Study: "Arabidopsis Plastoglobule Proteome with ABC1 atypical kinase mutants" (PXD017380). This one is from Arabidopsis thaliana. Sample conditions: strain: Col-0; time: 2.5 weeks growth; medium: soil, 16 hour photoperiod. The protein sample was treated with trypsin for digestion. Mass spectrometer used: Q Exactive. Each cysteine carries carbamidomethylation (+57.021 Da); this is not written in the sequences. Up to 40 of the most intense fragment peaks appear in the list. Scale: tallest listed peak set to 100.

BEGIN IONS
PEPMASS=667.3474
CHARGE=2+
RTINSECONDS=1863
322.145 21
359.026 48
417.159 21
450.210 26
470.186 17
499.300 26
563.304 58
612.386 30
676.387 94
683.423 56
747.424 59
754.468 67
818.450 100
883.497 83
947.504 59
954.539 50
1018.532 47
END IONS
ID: VSEAEAALLQM[Oxidation]R
Est. probability: 99%
Lower-ranked matches: none
Modifications: oxidation on M11; Chemical formula: C55H96N16O20S; Calculated mass: 1332.6708 Da; Precursor mass error: +7.1 ppm; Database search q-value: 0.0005; Neutral mass: 1332.680 Da; Residues the ladder does not order: V1-E3, Q10-R12
Marked peaks:
- 450.210: y3
- 499.300: y4-CH4SO
- 563.304: y4
- 612.386: y5-CH4SO
- 676.387: y5
- 683.423: y6-CH4SO
- 747.424: y6
- 818.450: y7
- 947.504: y8
- 954.539: y9-CH4SO
- 1018.532: y9